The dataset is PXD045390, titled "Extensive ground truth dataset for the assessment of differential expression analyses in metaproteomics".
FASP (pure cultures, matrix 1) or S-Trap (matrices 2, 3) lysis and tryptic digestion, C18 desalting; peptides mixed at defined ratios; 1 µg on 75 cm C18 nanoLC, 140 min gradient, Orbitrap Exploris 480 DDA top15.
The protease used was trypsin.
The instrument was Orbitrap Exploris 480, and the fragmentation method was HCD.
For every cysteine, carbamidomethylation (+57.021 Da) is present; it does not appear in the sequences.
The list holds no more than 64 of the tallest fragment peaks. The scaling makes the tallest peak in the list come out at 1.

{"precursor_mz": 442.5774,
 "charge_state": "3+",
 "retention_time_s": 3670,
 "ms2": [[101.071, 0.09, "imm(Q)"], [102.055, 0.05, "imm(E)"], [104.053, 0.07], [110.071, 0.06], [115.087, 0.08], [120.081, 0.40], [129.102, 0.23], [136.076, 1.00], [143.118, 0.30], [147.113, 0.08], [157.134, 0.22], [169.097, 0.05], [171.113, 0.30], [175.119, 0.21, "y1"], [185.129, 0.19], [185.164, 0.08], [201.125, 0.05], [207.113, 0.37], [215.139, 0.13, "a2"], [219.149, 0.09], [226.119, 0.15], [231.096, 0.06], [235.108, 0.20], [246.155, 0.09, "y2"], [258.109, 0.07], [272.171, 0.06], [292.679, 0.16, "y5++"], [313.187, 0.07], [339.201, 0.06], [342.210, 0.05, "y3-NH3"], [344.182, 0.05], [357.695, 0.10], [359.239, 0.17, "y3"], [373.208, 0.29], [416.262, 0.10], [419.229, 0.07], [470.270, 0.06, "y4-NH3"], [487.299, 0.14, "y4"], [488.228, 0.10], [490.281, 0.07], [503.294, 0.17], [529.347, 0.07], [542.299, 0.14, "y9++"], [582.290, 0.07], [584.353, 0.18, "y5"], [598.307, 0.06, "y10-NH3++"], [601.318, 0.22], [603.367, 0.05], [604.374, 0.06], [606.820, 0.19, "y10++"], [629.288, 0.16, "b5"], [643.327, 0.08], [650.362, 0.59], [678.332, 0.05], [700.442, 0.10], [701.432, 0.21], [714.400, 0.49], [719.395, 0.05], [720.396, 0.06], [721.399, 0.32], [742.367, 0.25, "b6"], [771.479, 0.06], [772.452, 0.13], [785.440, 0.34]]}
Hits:
* LEDRDLPQLAR (0.50)
* LEDRDLPQIAR (0.50)
Precursor neutral mass: 1324.710 Da
Likely interfering peptide: VALLDPEK (2+, m/z 442.76): y1 147.113, b2 171.113, y3 373.208, y5 601.318, y6 714.400, y7 785.440